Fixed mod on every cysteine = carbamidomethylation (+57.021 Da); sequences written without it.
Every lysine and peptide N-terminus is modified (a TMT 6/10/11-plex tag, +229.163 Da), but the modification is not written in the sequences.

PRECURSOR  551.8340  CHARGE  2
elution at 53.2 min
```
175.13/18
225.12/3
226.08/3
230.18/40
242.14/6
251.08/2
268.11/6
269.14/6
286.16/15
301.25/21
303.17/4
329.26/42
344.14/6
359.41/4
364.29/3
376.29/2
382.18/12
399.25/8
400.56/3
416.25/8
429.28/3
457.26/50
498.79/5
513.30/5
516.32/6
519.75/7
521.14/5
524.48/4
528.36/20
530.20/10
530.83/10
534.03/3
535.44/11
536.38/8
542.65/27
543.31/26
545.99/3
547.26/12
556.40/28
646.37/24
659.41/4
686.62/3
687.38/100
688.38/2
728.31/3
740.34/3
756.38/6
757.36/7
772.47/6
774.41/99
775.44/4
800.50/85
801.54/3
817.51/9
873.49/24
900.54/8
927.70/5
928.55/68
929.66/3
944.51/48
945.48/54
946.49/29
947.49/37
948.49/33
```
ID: VQVMLQR
Confidence in the match: high
Mods: only the fixed ones | Share of listed intensity explained: 61% | Bonds covered: 6 of 6 | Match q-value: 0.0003 | Precursor neutral mass: 1101.653 Da | Residues the ladder does not order: none
Fragment assignments:
- b4, 687.38
- y6, 774.41
- b5, 800.50
- b6, 928.55
- b2, 457.26
- b1, 329.26
- b3, 556.40
- prec-H2O(2+), 542.65
- y5, 646.37
- a1, 301.25
- a3, 528.36
- y1, 175.13
- y2-NH3, 286.16
- y4, 547.26
- y4-NH3, 530.20
- y3-NH3, 399.25
- a6, 900.54
- y3, 416.25
- y6-NH3, 757.36
- a5, 772.47
- y6-H2O, 756.38
- y2, 303.17
- y6 M+1, 775.44
- a4, 659.41
- b6 M+1, 929.66
- a2, 429.28
- b5 M+1, 801.54
- b4 M+1, 688.38

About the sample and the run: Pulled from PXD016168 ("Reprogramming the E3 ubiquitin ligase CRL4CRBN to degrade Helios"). In terms of species, the sample is from Homo sapiens. The study develops small-molecule molecular glues that reprogram the CRL4-CRBN E3 ligase to degrade the Treg transcription factor Helios. Global proteomics in Jurkat cells treated with DMSO (triplicate) or 1 µM of compound ALV1 or ALV2 for 4 hours assesses degradation selectivity, with all conditions multiplexed in one TMT 11-plex pool analysed as 24 fractions. Recorded for this sample: run type: fraction series; strain: Jurkat; material: cells; health: T-cell acute lymphoblastic leukemia cell line; time: 4 hours; tmt channels: vehicle (DMSO) x3, ALV1 1 µM, ALV2 1 µM; fraction: 5. Enzymatic digestion was performed using trypsin. Instrument: Orbitrap Fusion Lumos; fragmentation: CID. Expect fragment mass errors of up to 0.5 m/z.